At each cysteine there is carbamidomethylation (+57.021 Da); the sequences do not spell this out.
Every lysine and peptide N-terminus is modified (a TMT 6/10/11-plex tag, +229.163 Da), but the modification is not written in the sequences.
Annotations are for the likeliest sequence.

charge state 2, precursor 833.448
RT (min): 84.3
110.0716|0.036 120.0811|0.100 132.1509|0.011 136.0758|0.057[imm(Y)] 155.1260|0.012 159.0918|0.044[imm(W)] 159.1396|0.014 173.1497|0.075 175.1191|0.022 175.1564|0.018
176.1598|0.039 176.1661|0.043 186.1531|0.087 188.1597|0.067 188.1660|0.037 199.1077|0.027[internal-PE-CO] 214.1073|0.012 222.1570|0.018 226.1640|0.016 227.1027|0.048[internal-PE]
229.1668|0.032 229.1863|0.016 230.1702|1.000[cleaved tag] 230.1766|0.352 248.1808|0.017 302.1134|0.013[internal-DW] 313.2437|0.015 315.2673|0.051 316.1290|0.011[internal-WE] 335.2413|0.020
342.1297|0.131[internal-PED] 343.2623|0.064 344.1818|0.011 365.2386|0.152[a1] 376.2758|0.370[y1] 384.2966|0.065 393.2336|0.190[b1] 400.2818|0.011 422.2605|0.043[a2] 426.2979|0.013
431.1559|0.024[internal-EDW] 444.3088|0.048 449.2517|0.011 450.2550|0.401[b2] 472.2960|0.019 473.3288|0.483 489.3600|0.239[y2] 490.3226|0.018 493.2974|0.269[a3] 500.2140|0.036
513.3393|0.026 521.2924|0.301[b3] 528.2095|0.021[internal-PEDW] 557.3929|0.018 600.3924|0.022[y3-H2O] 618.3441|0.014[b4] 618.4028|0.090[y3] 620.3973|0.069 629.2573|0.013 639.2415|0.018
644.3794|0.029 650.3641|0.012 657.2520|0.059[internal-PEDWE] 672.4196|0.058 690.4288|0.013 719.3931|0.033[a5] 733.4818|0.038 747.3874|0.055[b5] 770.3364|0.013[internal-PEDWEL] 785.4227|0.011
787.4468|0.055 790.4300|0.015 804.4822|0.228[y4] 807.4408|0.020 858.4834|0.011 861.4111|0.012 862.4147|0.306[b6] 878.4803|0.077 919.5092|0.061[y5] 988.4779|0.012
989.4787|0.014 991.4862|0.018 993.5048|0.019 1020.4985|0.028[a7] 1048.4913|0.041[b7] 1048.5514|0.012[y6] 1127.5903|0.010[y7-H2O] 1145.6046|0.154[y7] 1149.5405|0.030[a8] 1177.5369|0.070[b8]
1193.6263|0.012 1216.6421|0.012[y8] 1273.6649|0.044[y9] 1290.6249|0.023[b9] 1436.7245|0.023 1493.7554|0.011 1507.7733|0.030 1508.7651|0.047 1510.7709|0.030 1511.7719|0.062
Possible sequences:
- YGAPEDWELK, probability 99%
Chemical formula: C72[13C]8H118N14[15N]2O22 | Backbone bonds with an ion: 9 of 9 | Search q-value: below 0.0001 | Source protein: Tubulin-specific chaperone E (TBCE, Q15813) | Protein positions: 425-434 | Species: Homo sapiens | Measured neutral mass: 1664.881 Da

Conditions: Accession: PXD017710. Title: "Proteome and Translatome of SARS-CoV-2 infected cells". The sample originates from Homo sapiens. Recorded for this sample: run type: fraction series; material: cells; fraction: 3. The protein sample was treated with trypsin for digestion. The measurements used Q Exactive HF as the mass spectrometer and HCD for fragmentation.